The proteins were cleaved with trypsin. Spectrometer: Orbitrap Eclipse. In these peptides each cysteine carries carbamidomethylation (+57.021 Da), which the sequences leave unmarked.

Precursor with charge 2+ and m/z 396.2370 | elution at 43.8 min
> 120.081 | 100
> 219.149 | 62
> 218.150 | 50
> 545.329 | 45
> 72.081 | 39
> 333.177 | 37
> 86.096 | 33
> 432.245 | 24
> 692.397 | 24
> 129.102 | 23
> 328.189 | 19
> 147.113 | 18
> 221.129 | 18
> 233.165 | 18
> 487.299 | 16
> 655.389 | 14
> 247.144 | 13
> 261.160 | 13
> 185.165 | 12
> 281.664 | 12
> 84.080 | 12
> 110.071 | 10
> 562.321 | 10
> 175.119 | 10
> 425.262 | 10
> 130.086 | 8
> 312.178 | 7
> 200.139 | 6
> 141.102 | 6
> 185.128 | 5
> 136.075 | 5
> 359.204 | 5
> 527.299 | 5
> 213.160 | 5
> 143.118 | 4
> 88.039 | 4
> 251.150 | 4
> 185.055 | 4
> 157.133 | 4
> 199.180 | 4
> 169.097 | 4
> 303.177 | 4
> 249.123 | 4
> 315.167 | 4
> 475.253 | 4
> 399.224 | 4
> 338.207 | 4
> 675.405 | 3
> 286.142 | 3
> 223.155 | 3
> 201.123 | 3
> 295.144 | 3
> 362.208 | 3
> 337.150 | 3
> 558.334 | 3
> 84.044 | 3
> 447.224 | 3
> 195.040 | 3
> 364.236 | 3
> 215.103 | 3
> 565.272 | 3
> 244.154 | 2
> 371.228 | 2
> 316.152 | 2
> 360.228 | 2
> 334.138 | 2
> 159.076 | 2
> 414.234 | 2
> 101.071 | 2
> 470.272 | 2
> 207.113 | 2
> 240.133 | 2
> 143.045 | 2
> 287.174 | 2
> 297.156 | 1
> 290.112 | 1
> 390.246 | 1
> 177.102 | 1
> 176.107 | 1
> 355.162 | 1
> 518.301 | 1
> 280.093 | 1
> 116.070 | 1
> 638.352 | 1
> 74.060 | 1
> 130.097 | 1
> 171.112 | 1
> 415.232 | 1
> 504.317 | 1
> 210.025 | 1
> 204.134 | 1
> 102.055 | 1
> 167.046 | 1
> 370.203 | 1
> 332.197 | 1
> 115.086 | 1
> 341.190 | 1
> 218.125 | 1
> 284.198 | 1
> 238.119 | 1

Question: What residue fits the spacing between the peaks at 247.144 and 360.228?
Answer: The distance between the peaks is 113.084, which fits the residue mass of leucine or isoleucine (L/I), 113.084.

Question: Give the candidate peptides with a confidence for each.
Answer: VFLVDAK (confidence 99%)

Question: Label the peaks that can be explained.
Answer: {"y1": 147.11, "y2": 218.15, "y3": 333.18, "y4": 432.25, "y5": 545.33, "y6": 692.40, "b2": 247.14, "b3": 360.23, "y1-H2O": 129.10, "y1-NH3": 130.09, "y2-H2O": 200.14, "y2-NH3": 201.12, "y3-H2O": 315.17, "y3-NH3": 316.15, "y4-H2O": 414.23, "a2": 219.15, "int(LV-CO)": 185.17, "int(LV)": 213.16, "int(VD)": 215.10, "int(FL-CO)": 233.17, "int(FL)": 261.16, "int(VDA)": 286.14, "int(LVD)": 328.19, "int(LVDA)": 399.22, "int(FLVD)": 475.25, "V immonium": 72.08, "K-NH3 immonium": 84.08, "L/I immonium": 86.10, "D immonium": 88.04, "F immonium": 120.08}

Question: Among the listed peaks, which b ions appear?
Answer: b2 and b3.

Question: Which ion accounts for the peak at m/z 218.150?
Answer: For m/z 218.150, the assignment is y2: the last 2 residues (AK), charge 1+.

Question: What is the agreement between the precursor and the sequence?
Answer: Computed m/z 396.2367, giving +0.7 ppm error.

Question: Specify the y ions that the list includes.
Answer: y1, y2, y3, y4, y5 and y6.